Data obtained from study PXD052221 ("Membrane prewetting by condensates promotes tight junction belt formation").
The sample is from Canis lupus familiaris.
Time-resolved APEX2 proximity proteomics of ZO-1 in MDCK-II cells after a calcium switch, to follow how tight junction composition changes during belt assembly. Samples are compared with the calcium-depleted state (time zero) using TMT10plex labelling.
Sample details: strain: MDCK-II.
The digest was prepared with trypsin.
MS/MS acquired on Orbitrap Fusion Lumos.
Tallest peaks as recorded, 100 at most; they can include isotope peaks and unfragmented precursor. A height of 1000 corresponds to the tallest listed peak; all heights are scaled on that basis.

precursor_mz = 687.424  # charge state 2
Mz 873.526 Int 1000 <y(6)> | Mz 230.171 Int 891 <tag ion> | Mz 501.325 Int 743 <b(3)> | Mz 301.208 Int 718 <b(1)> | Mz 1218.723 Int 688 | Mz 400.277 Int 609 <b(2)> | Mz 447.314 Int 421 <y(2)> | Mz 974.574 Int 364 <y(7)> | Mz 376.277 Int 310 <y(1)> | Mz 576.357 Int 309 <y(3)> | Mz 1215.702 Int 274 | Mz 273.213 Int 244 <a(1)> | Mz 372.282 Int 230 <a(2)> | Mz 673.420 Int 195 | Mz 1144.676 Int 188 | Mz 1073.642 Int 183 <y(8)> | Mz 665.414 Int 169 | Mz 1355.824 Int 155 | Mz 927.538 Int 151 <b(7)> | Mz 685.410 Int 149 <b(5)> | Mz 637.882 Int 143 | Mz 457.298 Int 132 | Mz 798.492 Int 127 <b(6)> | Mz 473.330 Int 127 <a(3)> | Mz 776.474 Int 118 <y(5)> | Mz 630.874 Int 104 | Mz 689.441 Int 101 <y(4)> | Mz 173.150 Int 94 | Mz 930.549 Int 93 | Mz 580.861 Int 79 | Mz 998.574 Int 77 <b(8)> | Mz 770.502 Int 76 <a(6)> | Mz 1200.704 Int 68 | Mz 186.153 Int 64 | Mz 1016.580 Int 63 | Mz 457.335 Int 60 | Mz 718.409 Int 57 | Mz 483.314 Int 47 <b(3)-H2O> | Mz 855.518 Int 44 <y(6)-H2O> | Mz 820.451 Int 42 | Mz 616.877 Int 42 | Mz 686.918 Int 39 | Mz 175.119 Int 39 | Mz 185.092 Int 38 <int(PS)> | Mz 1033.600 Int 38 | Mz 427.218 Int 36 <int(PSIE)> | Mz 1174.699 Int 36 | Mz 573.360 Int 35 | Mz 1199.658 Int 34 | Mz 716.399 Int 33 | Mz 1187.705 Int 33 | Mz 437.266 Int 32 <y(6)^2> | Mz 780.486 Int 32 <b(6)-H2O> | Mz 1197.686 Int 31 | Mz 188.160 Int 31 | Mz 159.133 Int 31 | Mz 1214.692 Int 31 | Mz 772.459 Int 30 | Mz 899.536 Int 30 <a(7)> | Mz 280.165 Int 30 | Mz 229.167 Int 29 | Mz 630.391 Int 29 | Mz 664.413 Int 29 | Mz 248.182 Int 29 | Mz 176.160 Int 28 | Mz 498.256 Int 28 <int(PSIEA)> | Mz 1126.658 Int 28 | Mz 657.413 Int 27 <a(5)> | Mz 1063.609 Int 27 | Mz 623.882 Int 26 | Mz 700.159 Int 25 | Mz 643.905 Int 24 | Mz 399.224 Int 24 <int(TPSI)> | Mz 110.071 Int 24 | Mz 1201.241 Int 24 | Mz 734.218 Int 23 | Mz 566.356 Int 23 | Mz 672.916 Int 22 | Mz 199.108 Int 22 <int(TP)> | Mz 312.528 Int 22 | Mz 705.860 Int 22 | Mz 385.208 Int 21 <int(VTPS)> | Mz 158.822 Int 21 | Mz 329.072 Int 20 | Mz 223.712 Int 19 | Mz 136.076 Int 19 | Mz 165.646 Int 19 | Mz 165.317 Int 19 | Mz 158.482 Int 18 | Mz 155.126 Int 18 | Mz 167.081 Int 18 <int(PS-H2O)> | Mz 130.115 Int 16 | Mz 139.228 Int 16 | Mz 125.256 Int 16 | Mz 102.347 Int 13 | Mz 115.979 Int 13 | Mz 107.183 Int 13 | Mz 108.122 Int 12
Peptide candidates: {"[TMT6plex]-AVTPSIEAK[TMT6plex]": "99%"}
Molecular formula: C56[13C]8H110N12[15N]2O18
Calculated mass: 1372.8332 Da
Explained intensity: 66%
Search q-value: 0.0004
Species: Canis lupus
Measured neutral mass: 1372.833 Da